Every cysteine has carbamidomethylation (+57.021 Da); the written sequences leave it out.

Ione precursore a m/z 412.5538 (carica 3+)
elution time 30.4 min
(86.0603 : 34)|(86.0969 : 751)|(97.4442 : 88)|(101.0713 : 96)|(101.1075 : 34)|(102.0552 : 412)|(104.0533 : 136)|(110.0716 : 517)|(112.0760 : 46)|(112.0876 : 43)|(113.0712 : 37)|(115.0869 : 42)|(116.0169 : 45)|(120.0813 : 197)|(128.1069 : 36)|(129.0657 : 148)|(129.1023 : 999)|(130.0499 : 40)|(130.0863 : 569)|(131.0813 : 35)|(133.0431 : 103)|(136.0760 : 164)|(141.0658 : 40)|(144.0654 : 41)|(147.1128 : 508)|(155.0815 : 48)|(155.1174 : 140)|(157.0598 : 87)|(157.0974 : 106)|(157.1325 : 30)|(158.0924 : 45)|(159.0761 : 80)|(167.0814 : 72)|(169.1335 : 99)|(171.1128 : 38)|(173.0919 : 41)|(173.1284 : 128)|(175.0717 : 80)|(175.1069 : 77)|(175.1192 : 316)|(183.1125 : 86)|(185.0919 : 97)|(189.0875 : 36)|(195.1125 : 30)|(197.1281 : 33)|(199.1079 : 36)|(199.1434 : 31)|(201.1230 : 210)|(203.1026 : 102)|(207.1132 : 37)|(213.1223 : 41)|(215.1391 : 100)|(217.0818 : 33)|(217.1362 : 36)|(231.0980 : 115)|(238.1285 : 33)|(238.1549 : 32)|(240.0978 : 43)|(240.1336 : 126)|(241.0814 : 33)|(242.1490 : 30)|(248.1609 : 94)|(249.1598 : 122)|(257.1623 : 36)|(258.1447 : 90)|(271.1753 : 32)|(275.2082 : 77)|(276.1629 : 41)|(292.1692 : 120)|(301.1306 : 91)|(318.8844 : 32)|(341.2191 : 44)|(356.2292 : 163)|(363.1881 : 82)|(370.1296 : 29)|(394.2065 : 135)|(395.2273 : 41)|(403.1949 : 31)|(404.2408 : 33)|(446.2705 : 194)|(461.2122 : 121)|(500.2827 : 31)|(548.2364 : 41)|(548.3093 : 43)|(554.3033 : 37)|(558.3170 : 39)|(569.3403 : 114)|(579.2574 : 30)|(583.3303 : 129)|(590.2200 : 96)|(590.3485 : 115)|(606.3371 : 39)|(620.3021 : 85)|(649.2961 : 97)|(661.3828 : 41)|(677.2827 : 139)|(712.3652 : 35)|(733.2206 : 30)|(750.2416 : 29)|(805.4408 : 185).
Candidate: TTEVGSASEVKK (prob. 0.98)
Molecular formula: C51H90N14O21 | Share of listed intensity explained: 30% | Backbone bonds with an ion: 6 of 11 | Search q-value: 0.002
Annotation:
* 147.1128 = y1
* 275.2082 = y2
* 590.3485 = y5
* 661.3828 = y6
* 805.4408 = y8
* 203.1026 = b2
* 129.1023 = y1-H2O
* 130.0863 = y1-NH3
* 185.0919 = b2-H2O
* 175.1069 = a2
* 101.1075 = imm(K)
* 102.0552 = imm(E)

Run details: Species sampled: Mus musculus. Sample conditions: material: whole brain lysate immunoprecipitate; treatment: anti-Gαo IP, GDP; dose: 100 µM nucleotide; extract: gel plug in-gel tryptic digest. The digest was prepared with trypsin. Setup: Q Exactive Plus, HCD.